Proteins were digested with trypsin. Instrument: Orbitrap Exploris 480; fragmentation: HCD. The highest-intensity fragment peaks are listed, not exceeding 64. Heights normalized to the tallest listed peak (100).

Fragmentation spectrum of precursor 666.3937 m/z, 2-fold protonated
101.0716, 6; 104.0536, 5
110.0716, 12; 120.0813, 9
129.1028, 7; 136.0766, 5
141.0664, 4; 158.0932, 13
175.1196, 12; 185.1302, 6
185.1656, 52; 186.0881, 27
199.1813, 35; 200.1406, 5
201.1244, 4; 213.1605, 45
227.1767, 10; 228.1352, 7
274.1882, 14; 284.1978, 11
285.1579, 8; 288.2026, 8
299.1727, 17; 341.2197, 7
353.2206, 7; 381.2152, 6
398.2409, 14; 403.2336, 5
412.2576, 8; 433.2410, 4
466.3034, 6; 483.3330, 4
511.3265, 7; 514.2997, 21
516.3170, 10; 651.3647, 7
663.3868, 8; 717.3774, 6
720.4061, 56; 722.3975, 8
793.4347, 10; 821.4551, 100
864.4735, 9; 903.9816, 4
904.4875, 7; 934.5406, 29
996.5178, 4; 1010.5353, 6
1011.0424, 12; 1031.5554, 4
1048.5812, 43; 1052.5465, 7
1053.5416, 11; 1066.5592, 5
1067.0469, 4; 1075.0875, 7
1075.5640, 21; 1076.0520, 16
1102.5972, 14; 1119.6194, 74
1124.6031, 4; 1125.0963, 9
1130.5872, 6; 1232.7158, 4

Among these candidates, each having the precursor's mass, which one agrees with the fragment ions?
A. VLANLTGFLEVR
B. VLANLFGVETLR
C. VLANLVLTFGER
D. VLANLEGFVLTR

Answer: A, VLANLTGFLEVR. Ion matches (b and y): 14 for A, 11 for B, 11 for C and 10 for D.

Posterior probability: 99%
Fragment ions: 120.08 is Imm-F, 158.09 is y1-17, 175.12 is y1, 185.13 is internal LA, 185.17 is a2, 186.09 is internal AN, 200.14 is internal NL-28, 213.16 is b2, 228.14 is internal NL, 274.19 is y2, 284.20 is b3, 299.17 is internal LAN, 381.22 is b4-17, 398.24 is b4, 403.23 is y3, 483.33 is a5, 511.33 is b5, 516.32 is y4, 663.39 is y5, 720.41 is y6, 821.46 is y7, 934.54 is y8, 1031.56 is y9-17, 1048.58 is y9, 1102.60 is y10-17, 1119.62 is y10
Further peaks fit a co-eluting peptide: LINAVENVVREQLQGMAAAHPELR, charge 4, m/z 665.36; its peaks: 227.18 is b2, 288.20 is y2, 341.22 is b3, 412.26 is b4, 514.30 is y4, 722.40 is y6, 793.43 is y7, 864.47 is y8